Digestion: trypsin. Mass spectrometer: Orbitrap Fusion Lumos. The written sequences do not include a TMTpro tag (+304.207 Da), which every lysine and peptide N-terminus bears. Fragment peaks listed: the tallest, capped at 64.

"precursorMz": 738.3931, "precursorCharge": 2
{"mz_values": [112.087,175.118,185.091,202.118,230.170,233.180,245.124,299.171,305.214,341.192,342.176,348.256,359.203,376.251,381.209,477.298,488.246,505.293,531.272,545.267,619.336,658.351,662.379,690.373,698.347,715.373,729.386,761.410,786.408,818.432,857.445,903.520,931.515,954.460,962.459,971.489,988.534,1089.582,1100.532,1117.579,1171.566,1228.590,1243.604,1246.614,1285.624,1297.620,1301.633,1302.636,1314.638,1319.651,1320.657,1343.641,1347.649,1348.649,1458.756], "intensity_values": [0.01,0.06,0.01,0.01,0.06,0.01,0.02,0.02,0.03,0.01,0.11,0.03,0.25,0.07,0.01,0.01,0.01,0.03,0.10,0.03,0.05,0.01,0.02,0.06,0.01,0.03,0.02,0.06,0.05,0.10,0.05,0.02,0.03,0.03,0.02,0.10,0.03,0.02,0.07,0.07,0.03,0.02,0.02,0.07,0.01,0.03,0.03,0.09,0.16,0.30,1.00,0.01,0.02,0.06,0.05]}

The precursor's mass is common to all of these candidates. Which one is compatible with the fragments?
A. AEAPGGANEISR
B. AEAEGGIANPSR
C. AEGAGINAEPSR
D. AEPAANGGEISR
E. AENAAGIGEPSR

Answer: E (AENAAGIGEPSR).

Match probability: 0.99
Ions assigned:
359.203,y_3
342.176,y_3-NH3
971.489,y_10
818.432,b_6
376.251,b_1
1117.579,b_9
1100.532,y_11
175.118,y_1
690.373,b_4
761.410,b_5
619.336,b_3
786.408,y_8
857.445,y_9
505.293,b_2
305.214,intact tag
931.515,b_7
545.267,y_5
715.373,y_7
988.534,b_8
348.256,a_1
954.460,y_10-NH3
729.386,precursor-H2O^2+
245.124,y_2-NH3
299.171,internal-AGIG
1089.582,a_9
903.520,a_7
662.379,a_4
698.347,y_7-NH3
341.192,y_3-H2O
488.246,y_4
658.351,y_6
112.087,imm R-NH3
477.298,a_2